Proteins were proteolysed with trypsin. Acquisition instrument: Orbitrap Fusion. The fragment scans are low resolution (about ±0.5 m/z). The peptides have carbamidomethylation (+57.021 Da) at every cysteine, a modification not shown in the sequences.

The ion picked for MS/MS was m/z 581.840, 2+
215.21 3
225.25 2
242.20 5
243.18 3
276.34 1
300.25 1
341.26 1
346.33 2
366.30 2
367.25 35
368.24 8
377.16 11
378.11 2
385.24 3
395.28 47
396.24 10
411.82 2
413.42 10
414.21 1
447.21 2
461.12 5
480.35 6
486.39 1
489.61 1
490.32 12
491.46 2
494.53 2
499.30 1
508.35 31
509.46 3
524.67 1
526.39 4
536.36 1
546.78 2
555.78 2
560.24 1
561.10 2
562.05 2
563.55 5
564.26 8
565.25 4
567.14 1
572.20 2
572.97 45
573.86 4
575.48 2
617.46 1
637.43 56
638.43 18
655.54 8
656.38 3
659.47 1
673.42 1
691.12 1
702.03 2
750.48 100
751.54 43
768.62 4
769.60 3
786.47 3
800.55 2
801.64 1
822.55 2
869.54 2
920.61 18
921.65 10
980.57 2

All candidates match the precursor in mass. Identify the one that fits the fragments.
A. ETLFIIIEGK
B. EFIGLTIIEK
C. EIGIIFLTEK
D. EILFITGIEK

The answer is EIGIIFLTEK, option C.

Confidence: confident, 99%
Assigned peaks: a2 at 215.21, b2 at 243.18, y3 at 377.16, y3 iso1 at 378.11, a4 at 385.24, b4-H2O at 395.28, b4-H2O iso1 at 396.24, b4 at 413.42, y4 at 490.32, y4 iso1 at 491.46, b5-H2O at 508.35, b5-H2O iso1 at 509.46, b5 at 526.39, precursor-H2O^2+ at 572.97, y5 at 637.43, y5 iso1 at 638.43, b6-H2O at 655.54, b6-H2O iso1 at 656.38, y6 at 750.48, y6 iso1 at 751.54, b7-H2O at 768.62, b7 at 786.47, y8 at 920.61, y8 iso1 at 921.65